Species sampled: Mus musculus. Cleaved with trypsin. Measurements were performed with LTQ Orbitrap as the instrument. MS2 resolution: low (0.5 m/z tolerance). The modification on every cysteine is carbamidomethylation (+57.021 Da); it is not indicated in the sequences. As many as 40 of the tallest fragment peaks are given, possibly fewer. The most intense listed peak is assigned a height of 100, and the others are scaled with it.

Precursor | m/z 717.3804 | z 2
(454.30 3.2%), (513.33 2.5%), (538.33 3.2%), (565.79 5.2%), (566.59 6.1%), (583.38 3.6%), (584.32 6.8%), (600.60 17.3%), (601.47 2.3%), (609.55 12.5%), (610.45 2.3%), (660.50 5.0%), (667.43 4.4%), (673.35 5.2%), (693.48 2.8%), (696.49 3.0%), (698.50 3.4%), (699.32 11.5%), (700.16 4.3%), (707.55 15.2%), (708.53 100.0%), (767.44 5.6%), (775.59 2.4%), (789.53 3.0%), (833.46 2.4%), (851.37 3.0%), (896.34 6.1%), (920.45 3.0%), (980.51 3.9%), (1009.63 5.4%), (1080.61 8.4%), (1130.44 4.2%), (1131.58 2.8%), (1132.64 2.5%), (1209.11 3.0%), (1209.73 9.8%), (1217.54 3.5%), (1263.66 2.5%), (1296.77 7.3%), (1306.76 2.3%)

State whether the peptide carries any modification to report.
Yes. Modification entry: a heavy SILAC label on K13.

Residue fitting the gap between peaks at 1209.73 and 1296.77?
Gap 87.04: serine (S), residue mass 87.03.

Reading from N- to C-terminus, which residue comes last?
Lysine, written K.

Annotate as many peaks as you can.
454.30 -> y4, 583.38 -> y5 +E, 696.49 -> y6 +L, 767.44 -> y7 +A, 1009.63 -> y9 +LE, 1080.61 -> y10 +A, 1209.73 -> y11 +E, 1296.77 -> y12 +S, 538.33 -> b5, 667.43 -> b6 +E, 851.37 -> b8 +AL, 980.51 -> b9 +E, 833.46 -> b8-18, 1263.66 -> b12-18, 708.53 -> prec-18^2

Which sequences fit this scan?
HSEALEALETSIK(+6) 99%

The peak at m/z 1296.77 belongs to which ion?
m/z 1296.77, ion y12, the last 12 residues (SEALEALETSIK), charge 1+.

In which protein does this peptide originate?
FERM, ARHGEF and pleckstrin domain-containing protein 1 (Farp1, F8VPU2), residues 647 to 659.

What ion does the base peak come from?
m/z 708.53, ion prec-18^2, the whole peptide after loss of water.

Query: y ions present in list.
y4, y5, y6, y7, y9, y10, y11 and y12.